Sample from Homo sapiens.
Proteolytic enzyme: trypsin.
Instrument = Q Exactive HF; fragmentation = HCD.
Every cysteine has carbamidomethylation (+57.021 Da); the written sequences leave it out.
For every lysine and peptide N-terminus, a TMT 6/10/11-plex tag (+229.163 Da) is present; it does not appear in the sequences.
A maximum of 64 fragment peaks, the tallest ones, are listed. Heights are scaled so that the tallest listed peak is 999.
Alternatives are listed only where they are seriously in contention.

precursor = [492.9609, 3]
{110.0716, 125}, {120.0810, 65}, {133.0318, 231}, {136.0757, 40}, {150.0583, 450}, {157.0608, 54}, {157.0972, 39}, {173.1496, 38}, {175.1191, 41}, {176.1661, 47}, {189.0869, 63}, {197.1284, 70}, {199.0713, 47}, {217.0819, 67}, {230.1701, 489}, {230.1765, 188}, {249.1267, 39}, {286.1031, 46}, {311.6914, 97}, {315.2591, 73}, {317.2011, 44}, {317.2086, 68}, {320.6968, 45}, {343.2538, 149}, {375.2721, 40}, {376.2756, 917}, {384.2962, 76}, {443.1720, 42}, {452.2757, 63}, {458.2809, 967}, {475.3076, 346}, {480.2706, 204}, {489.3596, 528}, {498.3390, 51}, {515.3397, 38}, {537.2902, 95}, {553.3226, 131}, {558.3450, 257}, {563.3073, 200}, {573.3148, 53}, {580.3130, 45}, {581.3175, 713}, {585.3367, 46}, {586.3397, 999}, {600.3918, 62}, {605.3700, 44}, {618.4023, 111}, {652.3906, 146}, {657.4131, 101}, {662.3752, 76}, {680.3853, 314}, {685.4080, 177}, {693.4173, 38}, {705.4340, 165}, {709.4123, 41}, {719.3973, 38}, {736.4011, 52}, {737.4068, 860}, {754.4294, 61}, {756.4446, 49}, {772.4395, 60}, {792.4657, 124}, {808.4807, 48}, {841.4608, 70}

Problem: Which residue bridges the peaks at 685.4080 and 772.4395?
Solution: A gap of 87.0315 fits serine (S), residue mass 87.0320.

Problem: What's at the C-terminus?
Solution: K, lysine.

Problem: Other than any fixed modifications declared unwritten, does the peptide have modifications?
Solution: Modifications to report: none.

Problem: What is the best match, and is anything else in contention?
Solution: LDQVSSEIK (confident, 99%)

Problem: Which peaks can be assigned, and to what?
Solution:
376.2756,y1
489.3596,y2
618.4023,y3
705.4340,y4
792.4657,y5
343.2538,b1
458.2809,b2
586.3397,b3
685.4080,b4
772.4395,b5
600.3918,y3-H2O
754.4294,b5-H2O
841.4608,b6-H2O
315.2591,a1
558.3450,a3
657.4131,a4
189.0869,internal SE-CO
199.0713,internal SE-H2O
217.0819,internal SE
230.1701,intact tag